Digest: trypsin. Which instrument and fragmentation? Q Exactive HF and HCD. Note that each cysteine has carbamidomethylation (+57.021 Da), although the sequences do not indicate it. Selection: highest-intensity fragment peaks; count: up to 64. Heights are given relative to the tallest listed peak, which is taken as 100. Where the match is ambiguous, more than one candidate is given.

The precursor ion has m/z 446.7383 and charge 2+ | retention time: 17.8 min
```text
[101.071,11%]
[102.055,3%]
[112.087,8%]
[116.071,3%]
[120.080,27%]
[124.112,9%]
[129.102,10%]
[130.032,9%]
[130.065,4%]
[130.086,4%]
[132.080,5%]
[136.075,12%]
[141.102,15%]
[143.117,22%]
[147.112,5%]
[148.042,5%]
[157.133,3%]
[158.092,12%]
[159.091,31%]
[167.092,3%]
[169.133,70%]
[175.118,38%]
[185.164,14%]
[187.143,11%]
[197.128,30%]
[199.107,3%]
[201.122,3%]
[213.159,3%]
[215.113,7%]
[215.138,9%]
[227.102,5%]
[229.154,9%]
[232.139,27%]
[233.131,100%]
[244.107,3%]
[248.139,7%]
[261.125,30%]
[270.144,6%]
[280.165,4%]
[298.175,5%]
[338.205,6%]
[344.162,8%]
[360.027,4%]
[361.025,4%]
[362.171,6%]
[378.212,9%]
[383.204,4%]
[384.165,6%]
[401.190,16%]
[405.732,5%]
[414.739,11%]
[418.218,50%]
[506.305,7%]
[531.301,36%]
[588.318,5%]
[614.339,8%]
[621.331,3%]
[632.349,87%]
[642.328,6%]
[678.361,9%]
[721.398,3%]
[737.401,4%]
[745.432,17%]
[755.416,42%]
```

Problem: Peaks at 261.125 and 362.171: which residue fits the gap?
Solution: Here the gap is 101.046, a match for threonine (T) with its residue mass of 101.048.

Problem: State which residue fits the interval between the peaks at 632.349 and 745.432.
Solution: Taking the difference yields 113.083, in agreement with leucine or isoleucine (L/I), residue mass 113.084.

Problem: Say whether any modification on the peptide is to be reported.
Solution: Yes: oxidation on M1.

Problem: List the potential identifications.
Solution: M[+15.9949]LTIWGR
Estimated confidence: 0.99

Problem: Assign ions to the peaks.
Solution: 233.13 is a2 | 632.35 is y5 | 418.22 is y3 | 175.12 is y1 | 531.30 is y4 | 159.09 is W immonium | 197.13 is b2-CH4SO | 261.13 is b2 | 232.14 is y2 | 745.43 is y6 | 401.19 is y3-NH3 | 158.09 is y1-NH3 | 187.14 is int. LT-CO | 414.74 is p-CH4SO^2+ | 215.14 is int. LT | 112.09 is R-NH3 immonium | 344.16 is b3-H2O | 614.34 is y5-H2O | 215.11 is y2-NH3 | 362.17 is b3 | 298.18 is b3-CH4SO | 244.11 is int. WG

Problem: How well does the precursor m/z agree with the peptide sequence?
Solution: A theoretical m/z of 446.7391 puts the error at -1.8 ppm.

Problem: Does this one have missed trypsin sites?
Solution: Missed cleavages: none.